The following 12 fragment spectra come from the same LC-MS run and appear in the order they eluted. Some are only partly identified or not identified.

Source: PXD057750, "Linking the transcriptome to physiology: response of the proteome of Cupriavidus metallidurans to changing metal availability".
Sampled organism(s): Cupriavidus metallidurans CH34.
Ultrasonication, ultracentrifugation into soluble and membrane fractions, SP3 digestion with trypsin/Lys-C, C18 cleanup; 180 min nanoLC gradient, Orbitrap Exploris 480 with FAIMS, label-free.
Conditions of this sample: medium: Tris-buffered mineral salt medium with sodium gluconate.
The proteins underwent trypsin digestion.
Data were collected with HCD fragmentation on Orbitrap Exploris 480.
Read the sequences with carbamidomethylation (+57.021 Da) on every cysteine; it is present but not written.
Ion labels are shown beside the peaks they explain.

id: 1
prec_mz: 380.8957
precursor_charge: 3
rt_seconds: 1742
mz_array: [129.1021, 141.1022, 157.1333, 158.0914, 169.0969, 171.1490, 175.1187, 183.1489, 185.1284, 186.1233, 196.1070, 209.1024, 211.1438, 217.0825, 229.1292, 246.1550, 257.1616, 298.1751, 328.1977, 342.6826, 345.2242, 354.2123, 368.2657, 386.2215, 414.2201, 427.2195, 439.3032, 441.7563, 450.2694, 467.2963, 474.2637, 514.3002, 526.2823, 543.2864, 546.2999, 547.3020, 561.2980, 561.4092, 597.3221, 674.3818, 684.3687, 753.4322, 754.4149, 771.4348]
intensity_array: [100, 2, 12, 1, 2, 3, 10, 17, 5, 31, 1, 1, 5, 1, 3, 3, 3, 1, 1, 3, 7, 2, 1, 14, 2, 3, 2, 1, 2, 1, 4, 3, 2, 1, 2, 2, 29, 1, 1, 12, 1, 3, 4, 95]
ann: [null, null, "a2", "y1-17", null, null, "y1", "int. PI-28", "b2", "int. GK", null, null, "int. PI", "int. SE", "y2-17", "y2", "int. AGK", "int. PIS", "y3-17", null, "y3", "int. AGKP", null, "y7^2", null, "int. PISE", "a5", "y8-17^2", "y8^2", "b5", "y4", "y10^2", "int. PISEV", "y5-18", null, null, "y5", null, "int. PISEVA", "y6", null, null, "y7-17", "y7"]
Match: IAGKPISEVAR
Match confidence: secure
Modified residues: none
Intensity explained: 69%
Backbone bonds with an ion: 10 of 10
Taxon: Cupriavidus metallidurans
Measured neutral mass: 1139.665 Da
Order not shown by the fragments: none

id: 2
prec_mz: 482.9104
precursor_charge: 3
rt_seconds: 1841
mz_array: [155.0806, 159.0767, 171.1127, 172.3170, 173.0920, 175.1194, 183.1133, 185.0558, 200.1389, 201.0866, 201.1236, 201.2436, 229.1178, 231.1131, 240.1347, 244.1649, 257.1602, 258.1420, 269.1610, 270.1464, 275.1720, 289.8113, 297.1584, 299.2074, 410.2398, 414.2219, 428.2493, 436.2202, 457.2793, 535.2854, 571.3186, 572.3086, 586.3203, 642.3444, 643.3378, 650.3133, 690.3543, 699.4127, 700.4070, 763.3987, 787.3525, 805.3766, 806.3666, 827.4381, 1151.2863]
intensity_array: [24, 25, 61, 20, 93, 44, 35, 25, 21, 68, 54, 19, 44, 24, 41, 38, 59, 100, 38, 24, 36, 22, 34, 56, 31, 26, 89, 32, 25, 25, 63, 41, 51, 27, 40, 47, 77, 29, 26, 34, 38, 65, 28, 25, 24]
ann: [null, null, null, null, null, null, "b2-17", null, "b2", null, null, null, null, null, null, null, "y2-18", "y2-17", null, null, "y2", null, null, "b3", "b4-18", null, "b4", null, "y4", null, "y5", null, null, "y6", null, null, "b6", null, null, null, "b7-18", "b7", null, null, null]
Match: KAVEFDDANT[Dehydrated]VQK
Match confidence: probable
Modified residues: dehydration on T10
Intensity explained: 39%
Backbone bonds with an ion: 8 of 12
Taxon: Cupriavidus metallidurans
Measured neutral mass: 1445.709 Da
Order not shown by the fragments: K1-A2, F5-D6, T10-V11, Q12-K13

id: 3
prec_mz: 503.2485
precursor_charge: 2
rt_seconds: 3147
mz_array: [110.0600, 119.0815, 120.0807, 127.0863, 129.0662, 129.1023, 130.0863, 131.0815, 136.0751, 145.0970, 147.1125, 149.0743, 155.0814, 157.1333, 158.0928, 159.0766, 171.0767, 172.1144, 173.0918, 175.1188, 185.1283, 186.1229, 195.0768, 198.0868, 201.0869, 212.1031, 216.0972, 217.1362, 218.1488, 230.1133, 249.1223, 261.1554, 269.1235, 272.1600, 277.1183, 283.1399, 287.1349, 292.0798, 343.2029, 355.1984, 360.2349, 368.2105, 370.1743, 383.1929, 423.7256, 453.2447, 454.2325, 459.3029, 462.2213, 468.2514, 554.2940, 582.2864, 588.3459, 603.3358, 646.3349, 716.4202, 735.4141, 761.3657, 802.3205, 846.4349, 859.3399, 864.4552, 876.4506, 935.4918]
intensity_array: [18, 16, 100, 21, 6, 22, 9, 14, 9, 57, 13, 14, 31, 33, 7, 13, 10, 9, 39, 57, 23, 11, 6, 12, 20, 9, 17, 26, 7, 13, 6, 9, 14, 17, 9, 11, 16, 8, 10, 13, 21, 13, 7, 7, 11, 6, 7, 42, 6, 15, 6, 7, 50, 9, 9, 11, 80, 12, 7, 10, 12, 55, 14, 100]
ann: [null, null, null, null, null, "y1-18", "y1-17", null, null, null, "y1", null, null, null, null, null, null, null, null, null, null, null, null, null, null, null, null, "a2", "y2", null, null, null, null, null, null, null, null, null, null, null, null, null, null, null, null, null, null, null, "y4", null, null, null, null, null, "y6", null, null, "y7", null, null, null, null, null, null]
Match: MLN[Deamidated]ALEDAK
Match confidence: favoured
Measured neutral mass: 1004.482 Da

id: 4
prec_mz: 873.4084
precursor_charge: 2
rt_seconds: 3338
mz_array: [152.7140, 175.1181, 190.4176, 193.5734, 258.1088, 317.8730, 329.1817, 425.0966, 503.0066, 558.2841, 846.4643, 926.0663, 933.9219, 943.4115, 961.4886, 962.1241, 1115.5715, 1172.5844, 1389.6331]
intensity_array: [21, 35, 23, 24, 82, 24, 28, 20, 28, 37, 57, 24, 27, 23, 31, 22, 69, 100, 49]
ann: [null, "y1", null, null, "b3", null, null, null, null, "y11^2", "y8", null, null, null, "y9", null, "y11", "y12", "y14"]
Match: AADVGCGPGN[Deamidated]STEVLAAR
Match confidence: probable
Modified residues: deamidation on N10
Intensity explained: 64%
Backbone bonds with an ion: 7 of 17
Taxon: Cupriavidus metallidurans
Measured neutral mass: 1744.802 Da
Order not shown by the fragments: A1-D3, G5-C6, P8-G9, S11-A17

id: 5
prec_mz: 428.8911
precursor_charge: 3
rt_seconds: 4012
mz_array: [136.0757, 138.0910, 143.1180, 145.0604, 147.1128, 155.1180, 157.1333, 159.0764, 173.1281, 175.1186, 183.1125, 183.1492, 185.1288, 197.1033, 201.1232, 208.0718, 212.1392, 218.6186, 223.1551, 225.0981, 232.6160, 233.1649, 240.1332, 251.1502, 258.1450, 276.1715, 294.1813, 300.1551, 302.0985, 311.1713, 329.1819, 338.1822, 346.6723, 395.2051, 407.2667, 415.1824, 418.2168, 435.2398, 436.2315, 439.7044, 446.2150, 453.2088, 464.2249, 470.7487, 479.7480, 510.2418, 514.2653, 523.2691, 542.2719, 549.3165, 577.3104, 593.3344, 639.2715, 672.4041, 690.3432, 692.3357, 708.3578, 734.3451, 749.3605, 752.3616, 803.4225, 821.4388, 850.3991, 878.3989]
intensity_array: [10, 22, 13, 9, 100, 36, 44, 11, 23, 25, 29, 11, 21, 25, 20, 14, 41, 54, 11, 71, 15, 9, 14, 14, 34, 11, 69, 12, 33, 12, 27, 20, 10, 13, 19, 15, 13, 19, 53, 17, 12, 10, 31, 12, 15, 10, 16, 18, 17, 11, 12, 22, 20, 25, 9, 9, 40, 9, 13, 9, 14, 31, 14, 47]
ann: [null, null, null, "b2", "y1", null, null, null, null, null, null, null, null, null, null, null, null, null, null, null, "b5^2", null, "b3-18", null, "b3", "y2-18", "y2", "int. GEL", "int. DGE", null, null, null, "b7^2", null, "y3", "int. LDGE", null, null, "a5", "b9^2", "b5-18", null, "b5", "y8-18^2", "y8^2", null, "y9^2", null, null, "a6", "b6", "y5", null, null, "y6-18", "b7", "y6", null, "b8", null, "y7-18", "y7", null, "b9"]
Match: GSIS[Dehydrated]HLDGELFK
Match confidence: favoured
Other contenders: GS[Dehydrated]ISHLDGELFK (outside chance)
Localization is not certain.
Taxon: Cupriavidus metallidurans
Measured neutral mass: 1283.651 Da

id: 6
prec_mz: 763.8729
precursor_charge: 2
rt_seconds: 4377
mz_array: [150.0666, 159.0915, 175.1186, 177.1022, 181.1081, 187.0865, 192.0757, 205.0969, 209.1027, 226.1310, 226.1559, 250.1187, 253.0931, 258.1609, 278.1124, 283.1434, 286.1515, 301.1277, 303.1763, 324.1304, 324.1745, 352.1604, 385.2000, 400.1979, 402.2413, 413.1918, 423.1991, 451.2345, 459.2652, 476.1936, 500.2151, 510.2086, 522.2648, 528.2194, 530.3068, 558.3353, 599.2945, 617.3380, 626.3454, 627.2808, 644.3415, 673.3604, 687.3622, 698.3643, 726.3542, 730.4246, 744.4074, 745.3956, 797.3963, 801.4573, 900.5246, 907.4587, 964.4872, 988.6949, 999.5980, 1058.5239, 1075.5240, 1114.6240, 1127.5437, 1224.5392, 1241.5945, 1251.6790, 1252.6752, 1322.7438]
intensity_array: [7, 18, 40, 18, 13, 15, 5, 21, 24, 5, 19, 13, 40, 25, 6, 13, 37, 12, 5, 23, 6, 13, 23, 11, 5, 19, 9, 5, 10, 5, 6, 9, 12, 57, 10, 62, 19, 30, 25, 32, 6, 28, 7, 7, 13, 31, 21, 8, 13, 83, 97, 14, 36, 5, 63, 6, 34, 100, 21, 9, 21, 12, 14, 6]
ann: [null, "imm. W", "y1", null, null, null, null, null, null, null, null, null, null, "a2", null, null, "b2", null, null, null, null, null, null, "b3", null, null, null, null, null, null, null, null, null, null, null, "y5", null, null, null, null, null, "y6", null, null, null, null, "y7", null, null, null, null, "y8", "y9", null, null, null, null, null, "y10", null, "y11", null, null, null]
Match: VWNYGYAN[Deamidated]AQAIR
Match confidence: secure
Modified residues: deamidation on N8
Intensity explained: 24%
Backbone bonds with an ion: 8 of 12
Taxon: Cupriavidus metallidurans
Measured neutral mass: 1525.731 Da
Order not shown by the fragments: V1-W2, A9-I12

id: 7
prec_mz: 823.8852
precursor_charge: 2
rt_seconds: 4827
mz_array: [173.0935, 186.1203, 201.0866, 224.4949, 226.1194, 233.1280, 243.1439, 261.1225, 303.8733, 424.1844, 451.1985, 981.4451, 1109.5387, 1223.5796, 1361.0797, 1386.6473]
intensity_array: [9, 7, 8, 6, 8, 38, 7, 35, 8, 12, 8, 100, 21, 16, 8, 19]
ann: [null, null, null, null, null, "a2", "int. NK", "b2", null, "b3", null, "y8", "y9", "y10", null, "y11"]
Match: PYYNKPTQEGMYR
Match confidence: probable
Modified residues: none
Intensity explained: 80%
Backbone bonds with an ion: 4 of 12
Taxon: Cupriavidus metallidurans
Measured neutral mass: 1645.756 Da
Order not shown by the fragments: P1-Y2, P6-R13

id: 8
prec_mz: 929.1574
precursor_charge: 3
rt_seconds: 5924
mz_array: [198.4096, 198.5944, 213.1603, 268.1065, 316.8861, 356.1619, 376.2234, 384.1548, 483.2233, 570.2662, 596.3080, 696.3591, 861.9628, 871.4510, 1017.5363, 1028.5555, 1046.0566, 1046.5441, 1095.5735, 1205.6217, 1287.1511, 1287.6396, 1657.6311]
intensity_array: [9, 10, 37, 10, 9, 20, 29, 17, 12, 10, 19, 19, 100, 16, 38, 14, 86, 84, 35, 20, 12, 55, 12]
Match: no confident match
Measured neutral mass: 2784.450 Da

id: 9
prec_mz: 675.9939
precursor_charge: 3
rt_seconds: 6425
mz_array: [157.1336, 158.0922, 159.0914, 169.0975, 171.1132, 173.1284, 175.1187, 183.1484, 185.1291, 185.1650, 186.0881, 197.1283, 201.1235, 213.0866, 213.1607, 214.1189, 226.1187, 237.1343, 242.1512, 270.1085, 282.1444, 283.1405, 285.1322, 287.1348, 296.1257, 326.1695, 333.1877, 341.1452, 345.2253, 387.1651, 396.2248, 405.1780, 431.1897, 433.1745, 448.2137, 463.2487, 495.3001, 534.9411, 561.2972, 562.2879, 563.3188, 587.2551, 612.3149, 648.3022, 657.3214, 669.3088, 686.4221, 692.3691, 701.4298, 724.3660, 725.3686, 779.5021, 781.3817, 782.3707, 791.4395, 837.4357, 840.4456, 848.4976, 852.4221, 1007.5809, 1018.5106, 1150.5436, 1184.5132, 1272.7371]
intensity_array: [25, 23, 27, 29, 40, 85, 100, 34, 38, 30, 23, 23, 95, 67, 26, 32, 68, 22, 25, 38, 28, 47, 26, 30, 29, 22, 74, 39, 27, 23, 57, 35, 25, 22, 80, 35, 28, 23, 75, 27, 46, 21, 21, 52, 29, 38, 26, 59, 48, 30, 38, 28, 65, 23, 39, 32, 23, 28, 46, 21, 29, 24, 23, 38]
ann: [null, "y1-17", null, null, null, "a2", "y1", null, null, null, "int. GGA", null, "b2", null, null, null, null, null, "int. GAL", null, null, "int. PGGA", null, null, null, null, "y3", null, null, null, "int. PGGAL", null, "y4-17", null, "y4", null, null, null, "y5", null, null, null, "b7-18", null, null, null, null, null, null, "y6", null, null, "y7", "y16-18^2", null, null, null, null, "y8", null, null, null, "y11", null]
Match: TVFPGGALVGCDAGYLN[Deamidated]ASR
Match confidence: probable
Modified residues: deamidation on N17
Intensity explained: 38%
Backbone bonds with an ion: 9 of 19
Taxon: Cupriavidus metallidurans
Measured neutral mass: 2024.960 Da
Order not shown by the fragments: T1-V2, F3-V9, G10-D12, A18-S19

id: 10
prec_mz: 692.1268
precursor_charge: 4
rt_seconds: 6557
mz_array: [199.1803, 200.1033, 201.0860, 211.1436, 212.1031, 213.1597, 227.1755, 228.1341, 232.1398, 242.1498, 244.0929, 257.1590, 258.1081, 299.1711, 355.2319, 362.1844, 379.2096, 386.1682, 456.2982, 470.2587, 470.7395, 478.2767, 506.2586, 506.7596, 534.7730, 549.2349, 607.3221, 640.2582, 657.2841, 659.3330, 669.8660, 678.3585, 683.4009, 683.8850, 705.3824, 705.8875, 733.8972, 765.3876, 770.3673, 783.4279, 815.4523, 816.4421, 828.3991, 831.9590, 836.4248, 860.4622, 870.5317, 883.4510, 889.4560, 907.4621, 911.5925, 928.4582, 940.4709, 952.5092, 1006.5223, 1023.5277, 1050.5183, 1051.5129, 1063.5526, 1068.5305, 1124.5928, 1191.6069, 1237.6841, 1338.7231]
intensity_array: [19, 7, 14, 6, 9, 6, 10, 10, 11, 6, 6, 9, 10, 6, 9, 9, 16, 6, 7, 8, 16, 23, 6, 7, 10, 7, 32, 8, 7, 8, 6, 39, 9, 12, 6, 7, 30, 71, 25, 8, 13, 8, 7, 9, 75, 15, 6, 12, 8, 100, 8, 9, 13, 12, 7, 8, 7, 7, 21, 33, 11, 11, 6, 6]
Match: none found
Measured neutral mass: 2764.478 Da

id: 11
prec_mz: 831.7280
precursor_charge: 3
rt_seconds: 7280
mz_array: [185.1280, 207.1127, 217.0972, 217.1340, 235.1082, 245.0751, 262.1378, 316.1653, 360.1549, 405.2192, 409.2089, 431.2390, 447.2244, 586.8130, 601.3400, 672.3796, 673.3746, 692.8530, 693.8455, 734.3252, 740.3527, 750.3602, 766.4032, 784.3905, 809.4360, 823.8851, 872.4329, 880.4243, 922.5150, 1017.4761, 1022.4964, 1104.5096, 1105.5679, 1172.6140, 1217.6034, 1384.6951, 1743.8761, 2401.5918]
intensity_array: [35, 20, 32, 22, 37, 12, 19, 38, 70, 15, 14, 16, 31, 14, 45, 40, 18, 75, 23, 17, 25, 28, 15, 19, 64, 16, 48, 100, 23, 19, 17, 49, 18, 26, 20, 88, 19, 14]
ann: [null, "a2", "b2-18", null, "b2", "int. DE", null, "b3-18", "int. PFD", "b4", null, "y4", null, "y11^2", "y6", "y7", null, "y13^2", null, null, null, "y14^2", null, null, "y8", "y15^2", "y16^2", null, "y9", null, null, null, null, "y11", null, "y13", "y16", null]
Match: FSVADETPFDPDSYLHAAVAANR
Match confidence: secure
Modified residues: none
Intensity explained: 60%
Backbone bonds with an ion: 12 of 22
Taxon: Cupriavidus metallidurans
Measured neutral mass: 2492.162 Da
Order not shown by the fragments: F1-S2, V3-A4, D5-T7, P11-D12, S13-Y14, A18-V19, A20-R23

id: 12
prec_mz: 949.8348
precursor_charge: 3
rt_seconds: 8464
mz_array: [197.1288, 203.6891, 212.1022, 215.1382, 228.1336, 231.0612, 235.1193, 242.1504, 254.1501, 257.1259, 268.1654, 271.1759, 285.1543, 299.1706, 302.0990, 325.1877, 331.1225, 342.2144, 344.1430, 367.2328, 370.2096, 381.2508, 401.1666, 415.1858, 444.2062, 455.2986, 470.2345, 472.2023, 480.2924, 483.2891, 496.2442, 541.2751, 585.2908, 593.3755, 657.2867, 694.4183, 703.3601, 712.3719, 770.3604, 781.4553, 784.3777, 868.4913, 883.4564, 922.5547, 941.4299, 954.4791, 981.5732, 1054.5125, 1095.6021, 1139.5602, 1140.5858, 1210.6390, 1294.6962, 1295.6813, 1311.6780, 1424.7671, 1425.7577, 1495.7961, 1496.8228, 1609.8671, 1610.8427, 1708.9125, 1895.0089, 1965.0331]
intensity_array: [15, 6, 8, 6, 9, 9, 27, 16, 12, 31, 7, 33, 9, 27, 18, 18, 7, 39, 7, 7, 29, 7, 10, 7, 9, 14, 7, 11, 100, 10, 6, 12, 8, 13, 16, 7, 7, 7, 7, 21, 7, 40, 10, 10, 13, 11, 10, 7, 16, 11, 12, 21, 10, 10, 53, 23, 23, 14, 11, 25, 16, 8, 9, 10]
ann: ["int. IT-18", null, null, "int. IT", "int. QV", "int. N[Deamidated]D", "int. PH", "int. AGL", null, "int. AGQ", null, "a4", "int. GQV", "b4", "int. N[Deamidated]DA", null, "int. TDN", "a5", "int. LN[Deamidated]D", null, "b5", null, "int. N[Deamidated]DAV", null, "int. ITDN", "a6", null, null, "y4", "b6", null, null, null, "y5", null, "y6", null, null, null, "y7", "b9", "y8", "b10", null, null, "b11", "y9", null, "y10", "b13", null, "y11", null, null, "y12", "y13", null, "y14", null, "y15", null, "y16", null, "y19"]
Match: GAGLALN[Deamidated]DAVAGQVNAITDNLSSTLPHVK
Match confidence: probable
Modified residues: deamidation on N7
Intensity explained: 73%
Backbone bonds with an ion: 19 of 28
Taxon: Cupriavidus metallidurans
Measured neutral mass: 2846.483 Da
Order not shown by the fragments: G1-L4, N7-A9, G12-Q13, P26-K29